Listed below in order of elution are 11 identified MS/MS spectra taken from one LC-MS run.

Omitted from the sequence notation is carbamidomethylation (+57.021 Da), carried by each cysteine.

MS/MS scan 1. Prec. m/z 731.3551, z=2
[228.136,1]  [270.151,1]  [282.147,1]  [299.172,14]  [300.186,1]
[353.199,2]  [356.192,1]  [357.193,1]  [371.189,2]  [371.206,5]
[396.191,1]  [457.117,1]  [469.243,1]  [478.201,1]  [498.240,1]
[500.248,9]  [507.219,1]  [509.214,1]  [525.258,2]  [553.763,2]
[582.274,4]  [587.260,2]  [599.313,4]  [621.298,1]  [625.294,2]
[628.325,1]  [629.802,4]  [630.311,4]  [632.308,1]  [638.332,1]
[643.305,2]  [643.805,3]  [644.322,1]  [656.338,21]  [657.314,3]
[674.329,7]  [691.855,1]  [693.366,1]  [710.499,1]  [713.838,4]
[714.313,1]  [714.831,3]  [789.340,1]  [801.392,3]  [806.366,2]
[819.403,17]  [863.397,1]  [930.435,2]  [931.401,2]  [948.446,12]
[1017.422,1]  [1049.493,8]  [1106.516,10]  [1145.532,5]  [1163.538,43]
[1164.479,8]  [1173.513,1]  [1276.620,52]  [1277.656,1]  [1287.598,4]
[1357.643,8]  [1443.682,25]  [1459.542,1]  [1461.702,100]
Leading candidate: NALGGTEYGVEHSK
Match probability: 99%
Peaks accounted for:
| m/z | ion |
|---|---|
| 371.206 | y3 |
| 500.248 | y4 |
| 599.313 | y5 |
| 656.338 | y6 |
| 819.403 | y7 |
| 948.446 | y8 |
| 1049.493 | y9 |
| 1106.516 | y10 |
| 553.763 | y10^2 |
| 1163.538 | y11 |
| 582.274 | y11^2 |
| 1276.620 | y12 |
| 674.329 | y13^2 |
| 299.172 | b3 |
| 356.192 | b4 |
| 643.305 | b7 |
| 806.366 | b8 |
| 863.397 | b9 |
| 353.199 | y3-18 |
| 638.332 | y6-18 |
| 801.392 | y7-18 |
| 930.435 | y8-18 |
| 1145.532 | y11-18 |
| 629.802 | y12-18^2 |
| 282.147 | b3-17 |
| 396.191 | b5-17 |
| 625.294 | b7-18 |
| 789.340 | b8-17 |
| 1461.702 | parent |
| 228.136 | internal-LGG |

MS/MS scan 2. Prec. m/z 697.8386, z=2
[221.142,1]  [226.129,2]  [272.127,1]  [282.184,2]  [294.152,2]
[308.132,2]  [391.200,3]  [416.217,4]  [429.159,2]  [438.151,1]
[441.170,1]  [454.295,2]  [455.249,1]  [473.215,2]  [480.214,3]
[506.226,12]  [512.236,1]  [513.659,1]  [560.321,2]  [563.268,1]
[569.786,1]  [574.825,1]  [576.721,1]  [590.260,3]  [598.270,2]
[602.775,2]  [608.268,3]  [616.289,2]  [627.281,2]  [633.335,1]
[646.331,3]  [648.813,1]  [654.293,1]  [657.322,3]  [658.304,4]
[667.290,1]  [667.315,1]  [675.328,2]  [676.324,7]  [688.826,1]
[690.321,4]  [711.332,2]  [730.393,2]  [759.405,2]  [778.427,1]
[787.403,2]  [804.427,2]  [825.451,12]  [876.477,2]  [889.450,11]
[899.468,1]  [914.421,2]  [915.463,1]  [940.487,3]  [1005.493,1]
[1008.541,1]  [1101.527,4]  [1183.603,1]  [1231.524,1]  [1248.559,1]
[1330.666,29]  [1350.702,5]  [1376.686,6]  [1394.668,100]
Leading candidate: KFDDPAIQADM(ox)K
Match probability: 99%
Peaks accounted for:
| m/z | ion |
|---|---|
| 294.152 | y2 |
| 480.214 | y4 |
| 608.268 | y5 |
| 889.450 | y8 |
| 391.200 | b3 |
| 506.226 | b4 |
| 787.403 | b7 |
| 915.463 | b8 |
| 1101.527 | b10 |
| 1248.559 | b11 |
| 416.217 | y4-64 |
| 590.260 | y5-18 |
| 825.451 | y8-64 |
| 759.405 | a7 |
| 1394.668 | parent |

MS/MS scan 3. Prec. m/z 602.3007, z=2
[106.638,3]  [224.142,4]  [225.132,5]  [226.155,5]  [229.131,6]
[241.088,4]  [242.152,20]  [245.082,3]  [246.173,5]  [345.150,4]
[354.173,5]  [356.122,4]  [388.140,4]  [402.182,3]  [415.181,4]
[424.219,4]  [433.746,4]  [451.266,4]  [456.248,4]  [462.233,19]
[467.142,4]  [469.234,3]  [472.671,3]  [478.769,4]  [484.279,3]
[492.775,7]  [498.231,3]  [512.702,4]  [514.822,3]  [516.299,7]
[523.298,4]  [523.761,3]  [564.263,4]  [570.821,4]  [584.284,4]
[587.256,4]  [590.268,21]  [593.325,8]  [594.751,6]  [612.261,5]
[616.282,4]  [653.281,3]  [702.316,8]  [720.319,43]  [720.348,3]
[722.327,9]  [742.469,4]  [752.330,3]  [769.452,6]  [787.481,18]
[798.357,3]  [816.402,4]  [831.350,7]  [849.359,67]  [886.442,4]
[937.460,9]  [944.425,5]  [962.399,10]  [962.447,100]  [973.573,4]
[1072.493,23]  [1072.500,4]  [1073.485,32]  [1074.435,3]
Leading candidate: LQLEEESEAR
Match probability: 90%
Peaks accounted for:
| m/z | ion |
|---|---|
| 462.233 | y4 |
| 720.319 | y6 |
| 849.359 | y7 |
| 962.447 | y8 |
| 242.152 | b2 |
| 484.279 | b4 |
| 229.131 | y2-17 |
| 831.350 | y7-18 |
| 1072.493 | y9-18 |
| 1073.485 | y9-17 |
| 224.142 | b2-18 |
| 388.140 | internal-EEE |

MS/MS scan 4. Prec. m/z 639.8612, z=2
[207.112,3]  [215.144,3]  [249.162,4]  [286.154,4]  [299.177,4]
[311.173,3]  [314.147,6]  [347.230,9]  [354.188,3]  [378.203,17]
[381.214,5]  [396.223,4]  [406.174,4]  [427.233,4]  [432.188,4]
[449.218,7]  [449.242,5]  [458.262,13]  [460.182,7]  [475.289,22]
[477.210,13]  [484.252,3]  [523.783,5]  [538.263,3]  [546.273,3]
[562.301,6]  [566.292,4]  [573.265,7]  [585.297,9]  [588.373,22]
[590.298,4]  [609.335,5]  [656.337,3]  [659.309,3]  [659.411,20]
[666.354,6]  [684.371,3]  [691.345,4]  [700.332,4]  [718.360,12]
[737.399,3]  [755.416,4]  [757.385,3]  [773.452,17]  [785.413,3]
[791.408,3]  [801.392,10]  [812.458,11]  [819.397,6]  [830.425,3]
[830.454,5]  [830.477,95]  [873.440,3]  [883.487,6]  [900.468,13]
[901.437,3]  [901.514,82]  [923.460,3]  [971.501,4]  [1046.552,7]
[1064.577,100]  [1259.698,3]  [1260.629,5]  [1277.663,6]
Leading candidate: TIYAGNAIQTVK
Match probability: 99%
Peaks accounted for:
| m/z | ion |
|---|---|
| 347.230 | y3 |
| 475.289 | y4 |
| 588.373 | y5 |
| 659.411 | y6 |
| 773.452 | y7 |
| 830.477 | y8 |
| 901.514 | y9 |
| 1064.577 | y10 |
| 378.203 | b3 |
| 449.242 | b4 |
| 691.345 | b7 |
| 458.262 | y4-17 |
| 812.458 | y8-18 |
| 523.783 | y10-18^2 |
| 314.147 | internal-AGNA |
| 406.174 | internal-YAGN |
| 427.233 | internal-NAIQ |

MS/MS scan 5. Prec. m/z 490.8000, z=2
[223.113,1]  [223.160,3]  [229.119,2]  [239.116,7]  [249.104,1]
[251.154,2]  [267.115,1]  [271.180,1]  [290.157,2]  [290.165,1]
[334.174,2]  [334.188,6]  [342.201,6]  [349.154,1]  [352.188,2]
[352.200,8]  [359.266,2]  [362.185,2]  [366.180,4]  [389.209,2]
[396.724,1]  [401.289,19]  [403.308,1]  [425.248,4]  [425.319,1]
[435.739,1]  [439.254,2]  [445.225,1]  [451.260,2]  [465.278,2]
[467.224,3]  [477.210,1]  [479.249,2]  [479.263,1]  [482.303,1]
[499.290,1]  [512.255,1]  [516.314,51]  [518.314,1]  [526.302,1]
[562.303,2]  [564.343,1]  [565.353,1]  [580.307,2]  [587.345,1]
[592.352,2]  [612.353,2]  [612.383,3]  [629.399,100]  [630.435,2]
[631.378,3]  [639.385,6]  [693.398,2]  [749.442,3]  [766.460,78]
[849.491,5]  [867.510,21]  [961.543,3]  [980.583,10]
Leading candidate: LTHIDLLR
Match probability: 99%
Peaks accounted for:
| m/z | ion |
|---|---|
| 401.289 | y3 |
| 516.314 | y4 |
| 629.399 | y5 |
| 766.460 | y6 |
| 867.510 | y7 |
| 352.200 | b3 |
| 465.278 | b4 |
| 580.307 | b5 |
| 693.398 | b6 |
| 271.180 | y2-17 |
| 499.290 | y4-17 |
| 612.383 | y5-17 |
| 749.442 | y6-17 |
| 849.491 | y7-18 |
| 425.248 | y7-18^2 |
| 334.188 | b3-18 |
| 562.303 | b5-18 |
| 229.119 | internal-ID |
| 239.116 | internal-TH |
| 342.201 | internal-IDL |
| 366.180 | internal-HID |
| 467.224 | internal-THID |
| 479.263 | internal-HIDL |

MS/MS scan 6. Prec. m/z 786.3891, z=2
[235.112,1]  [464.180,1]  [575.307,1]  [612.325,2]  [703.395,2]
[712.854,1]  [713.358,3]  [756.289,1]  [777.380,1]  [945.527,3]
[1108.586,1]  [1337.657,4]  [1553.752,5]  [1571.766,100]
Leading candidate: FSDNYELKEELGK
Match probability: 90%
Peaks accounted for:
| m/z | ion |
|---|---|
| 575.307 | y5 |
| 703.395 | y6 |
| 945.527 | y8 |
| 1108.586 | y9 |
| 1337.657 | y11 |
| 712.854 | y12^2 |
| 235.112 | b2 |
| 464.180 | b4 |
| 756.289 | b6 |
| 777.380 | parent-18^2 |
| 1571.766 | parent |

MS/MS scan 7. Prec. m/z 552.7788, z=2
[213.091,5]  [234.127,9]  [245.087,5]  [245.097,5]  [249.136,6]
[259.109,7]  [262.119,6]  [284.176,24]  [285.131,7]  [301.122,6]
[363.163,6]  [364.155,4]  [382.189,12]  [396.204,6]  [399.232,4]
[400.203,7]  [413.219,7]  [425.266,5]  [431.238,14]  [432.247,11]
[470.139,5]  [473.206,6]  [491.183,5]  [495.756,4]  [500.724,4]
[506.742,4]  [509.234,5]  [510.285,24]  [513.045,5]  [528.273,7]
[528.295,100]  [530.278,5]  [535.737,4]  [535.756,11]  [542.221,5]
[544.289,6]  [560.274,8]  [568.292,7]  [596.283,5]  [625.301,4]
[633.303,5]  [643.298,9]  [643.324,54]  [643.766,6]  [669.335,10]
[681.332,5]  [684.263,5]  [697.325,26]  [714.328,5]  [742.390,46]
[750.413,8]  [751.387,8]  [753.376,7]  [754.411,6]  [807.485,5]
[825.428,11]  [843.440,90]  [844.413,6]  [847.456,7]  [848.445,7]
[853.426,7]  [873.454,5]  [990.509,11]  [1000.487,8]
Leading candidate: NFTVDPFHK
Match probability: 99%
Peaks accounted for:
| m/z | ion |
|---|---|
| 284.176 | y2 |
| 431.238 | y3 |
| 528.295 | y4 |
| 643.324 | y5 |
| 742.390 | y6 |
| 843.440 | y7 |
| 990.509 | y8 |
| 495.756 | y8^2 |
| 262.119 | b2 |
| 363.163 | b3 |
| 510.285 | y4-18 |
| 625.301 | y5-18 |
| 825.428 | y7-18 |
| 413.219 | y7-18^2 |
| 245.097 | b2-17 |
| 234.127 | a2 |
| 382.189 | internal-PFH |

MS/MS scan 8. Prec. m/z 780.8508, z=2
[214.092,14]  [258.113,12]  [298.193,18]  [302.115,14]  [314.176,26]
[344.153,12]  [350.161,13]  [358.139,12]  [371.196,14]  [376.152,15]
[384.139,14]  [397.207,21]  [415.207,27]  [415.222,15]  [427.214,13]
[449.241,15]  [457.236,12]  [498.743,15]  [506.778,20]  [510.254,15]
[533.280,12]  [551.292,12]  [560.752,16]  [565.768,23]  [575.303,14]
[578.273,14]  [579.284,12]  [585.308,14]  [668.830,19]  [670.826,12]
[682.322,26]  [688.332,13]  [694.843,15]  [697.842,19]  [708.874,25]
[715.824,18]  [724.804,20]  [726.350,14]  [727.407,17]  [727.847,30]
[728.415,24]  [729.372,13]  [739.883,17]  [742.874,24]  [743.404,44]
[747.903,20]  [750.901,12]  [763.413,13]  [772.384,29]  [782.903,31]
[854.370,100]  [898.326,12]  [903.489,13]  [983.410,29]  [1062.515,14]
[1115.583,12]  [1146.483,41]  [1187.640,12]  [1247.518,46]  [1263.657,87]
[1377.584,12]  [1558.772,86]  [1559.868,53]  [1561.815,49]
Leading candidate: IAETYEGDWYEGK
Match probability: 90%
Peaks accounted for:
| m/z | ion |
|---|---|
| 682.322 | y5 |
| 854.370 | y7 |
| 983.410 | y8 |
| 1146.483 | y9 |
| 1247.518 | y10 |
| 314.176 | b3 |
| 415.222 | b4 |
| 578.273 | b5 |
| 397.207 | b4-18 |

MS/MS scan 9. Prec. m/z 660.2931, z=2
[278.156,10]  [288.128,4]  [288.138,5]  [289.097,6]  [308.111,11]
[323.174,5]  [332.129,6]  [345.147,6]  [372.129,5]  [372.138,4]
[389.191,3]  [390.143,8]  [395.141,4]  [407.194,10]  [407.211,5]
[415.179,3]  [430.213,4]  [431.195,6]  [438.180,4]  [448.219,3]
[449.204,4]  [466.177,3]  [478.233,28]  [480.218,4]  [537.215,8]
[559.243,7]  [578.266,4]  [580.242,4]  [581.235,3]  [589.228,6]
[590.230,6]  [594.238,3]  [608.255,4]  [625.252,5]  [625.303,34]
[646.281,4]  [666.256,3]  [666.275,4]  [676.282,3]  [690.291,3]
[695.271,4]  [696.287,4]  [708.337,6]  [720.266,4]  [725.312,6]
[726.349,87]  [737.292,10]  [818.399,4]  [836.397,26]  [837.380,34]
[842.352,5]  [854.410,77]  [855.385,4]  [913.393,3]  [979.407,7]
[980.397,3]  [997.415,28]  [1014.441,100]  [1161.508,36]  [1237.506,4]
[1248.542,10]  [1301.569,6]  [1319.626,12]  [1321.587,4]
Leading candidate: ASFCQTFAEMK
Match probability: 99%
Peaks accounted for:
| m/z | ion |
|---|---|
| 278.156 | y2 |
| 407.194 | y3 |
| 478.233 | y4 |
| 625.303 | y5 |
| 726.349 | y6 |
| 854.410 | y7 |
| 1014.441 | y8 |
| 1161.508 | y9 |
| 1248.542 | y10 |
| 466.177 | b4 |
| 594.238 | b5 |
| 842.352 | b7 |
| 913.393 | b8 |
| 389.191 | y3-18 |
| 708.337 | y6-18 |
| 836.397 | y7-18 |
| 837.380 | y7-17 |
| 997.415 | y8-17 |
| 288.138 | b3-18 |
| 438.180 | a4 |
| 289.097 | internal-CQ |
| 332.129 | internal-AEM |
| 390.143 | internal-CQT |
| 395.141 | internal-SFC |
| 448.219 | internal-QTFA |
| 449.204 | internal-TFAE |
| 537.215 | internal-FCQT |

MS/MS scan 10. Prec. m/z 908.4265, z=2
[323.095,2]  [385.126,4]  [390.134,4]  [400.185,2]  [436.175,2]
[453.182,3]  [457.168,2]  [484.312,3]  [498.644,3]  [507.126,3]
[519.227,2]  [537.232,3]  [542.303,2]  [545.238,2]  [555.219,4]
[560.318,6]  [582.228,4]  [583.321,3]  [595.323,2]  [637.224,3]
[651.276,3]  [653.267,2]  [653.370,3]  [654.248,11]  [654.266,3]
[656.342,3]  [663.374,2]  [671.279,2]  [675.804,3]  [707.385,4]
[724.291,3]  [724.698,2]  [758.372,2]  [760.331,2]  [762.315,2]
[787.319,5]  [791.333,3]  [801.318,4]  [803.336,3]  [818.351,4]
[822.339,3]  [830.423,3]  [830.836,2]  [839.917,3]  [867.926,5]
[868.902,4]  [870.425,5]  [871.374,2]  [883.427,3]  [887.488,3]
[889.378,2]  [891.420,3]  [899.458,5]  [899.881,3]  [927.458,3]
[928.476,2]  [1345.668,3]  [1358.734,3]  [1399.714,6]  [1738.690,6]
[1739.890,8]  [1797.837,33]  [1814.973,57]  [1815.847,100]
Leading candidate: QNNNEAFAGYFSQIGR
Match probability: 90%
Peaks accounted for:
| m/z | ion |
|---|---|
| 560.318 | y5 |
| 707.385 | y6 |
| 927.458 | y8 |
| 1345.668 | y12 |
| 671.279 | b6 |
| 818.351 | b7 |
| 889.378 | b8 |
| 542.303 | y5-18 |
| 453.182 | b4-18 |
| 582.228 | b5-18 |
| 653.267 | b6-18 |
| 654.248 | b6-17 |
| 801.318 | b7-17 |
| 871.374 | b8-18 |
| 1815.847 | parent |

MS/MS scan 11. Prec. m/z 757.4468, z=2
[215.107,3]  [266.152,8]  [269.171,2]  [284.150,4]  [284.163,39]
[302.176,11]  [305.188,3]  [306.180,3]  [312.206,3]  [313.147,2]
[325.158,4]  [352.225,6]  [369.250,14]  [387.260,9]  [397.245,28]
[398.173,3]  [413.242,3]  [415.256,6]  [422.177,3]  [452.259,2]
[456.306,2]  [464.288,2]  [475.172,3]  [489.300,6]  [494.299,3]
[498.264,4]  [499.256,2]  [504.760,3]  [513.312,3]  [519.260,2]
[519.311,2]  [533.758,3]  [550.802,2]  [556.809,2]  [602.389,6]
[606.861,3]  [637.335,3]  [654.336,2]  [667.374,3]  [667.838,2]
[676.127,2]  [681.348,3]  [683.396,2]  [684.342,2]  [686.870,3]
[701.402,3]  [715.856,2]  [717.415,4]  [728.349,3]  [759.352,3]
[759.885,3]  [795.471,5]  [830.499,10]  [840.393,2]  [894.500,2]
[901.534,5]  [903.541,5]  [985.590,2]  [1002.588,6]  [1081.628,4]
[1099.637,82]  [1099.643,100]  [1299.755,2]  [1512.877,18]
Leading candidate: LTSIPTALDLALTGK
Match probability: 99%
Peaks accounted for:
| m/z | ion |
|---|---|
| 489.300 | y5 |
| 602.389 | y6 |
| 717.415 | y7 |
| 830.499 | y8 |
| 901.534 | y9 |
| 1002.588 | y10 |
| 1099.637 | y11 |
| 606.861 | y12^2 |
| 1299.755 | y13 |
| 302.176 | b3 |
| 415.256 | b4 |
| 1081.628 | y11-18 |
| 284.163 | b3-18 |
| 397.245 | b4-18 |
| 494.299 | b5-18 |
| 894.500 | b9-18 |
| 387.260 | a4 |
| 413.242 | internal-ALDL |

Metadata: The protein sample was treated with trypsin for digestion. Instrument: timsTOF Pro.